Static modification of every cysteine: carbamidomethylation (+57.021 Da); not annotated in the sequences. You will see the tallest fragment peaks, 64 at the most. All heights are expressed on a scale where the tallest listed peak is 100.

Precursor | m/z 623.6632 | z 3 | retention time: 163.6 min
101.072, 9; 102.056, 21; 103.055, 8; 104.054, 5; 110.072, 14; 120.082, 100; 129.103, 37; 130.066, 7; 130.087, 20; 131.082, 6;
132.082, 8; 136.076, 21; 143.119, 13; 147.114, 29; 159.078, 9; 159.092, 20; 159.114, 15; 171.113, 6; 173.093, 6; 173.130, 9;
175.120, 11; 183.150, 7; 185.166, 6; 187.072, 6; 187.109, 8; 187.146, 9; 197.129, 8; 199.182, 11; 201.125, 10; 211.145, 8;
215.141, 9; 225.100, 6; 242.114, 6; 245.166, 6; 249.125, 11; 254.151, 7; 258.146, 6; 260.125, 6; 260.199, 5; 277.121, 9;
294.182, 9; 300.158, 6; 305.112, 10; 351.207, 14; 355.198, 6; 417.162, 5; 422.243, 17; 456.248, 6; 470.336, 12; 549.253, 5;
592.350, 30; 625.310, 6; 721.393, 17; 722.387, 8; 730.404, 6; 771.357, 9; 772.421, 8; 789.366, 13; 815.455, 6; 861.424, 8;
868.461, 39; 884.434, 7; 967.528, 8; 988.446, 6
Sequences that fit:
- TGTLTAEDLVFEGLAGFK | confident
Modified residues: none; Formula: C85H133N19O28; Error: +5.9 ppm; Share of listed intensity explained: 64%; Bonds covered: 11 of 17; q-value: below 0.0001; Species: Candida albicans; Precursor neutral mass: 1867.968 Da; Order taken from the database: T1-G2, L4-D8, G13-L14
Explained peaks:
- 147.114: y1 +K
- 294.182: y2 +F
- 351.207: y3 +G
- 422.243: y4 +A
- 592.350: y6 +GL
- 721.393: y7 +E
- 868.461: y8 +F
- 967.528: y9 +V
- 159.078: b2 +TG
- 260.125: b3 +T
- 789.366: b8
- 129.103: y1-H2O
- 130.087: y1-NH3
- 242.114: b3-H2O
- 355.198: b4-H2O
- 456.248: b5-H2O
- 771.357: b8-H2O
- 884.434: b9-H2O
- 131.082: a2
- 143.119: int. GL-CO
- 171.113: int. GL
- 173.093: int. TA
- 187.072: int. EG
- 187.146: int. TL-CO
- 197.129: int. TL-H2O
- 215.141: int. TL
- 249.125: int. FE-CO
- 277.121: int. FE
- 300.158: int. EGL
- 417.162: int. TAED
- 102.056: Imm-E
- 120.082: Imm-F

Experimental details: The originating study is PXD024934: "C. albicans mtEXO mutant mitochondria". Sample origin: Candida albicans. Experimental condition: material: isolated mitochondria; extract: FASP trypsin digest. Protein cleavage by trypsin. Acquisition: HCD on LTQ Orbitrap Elite.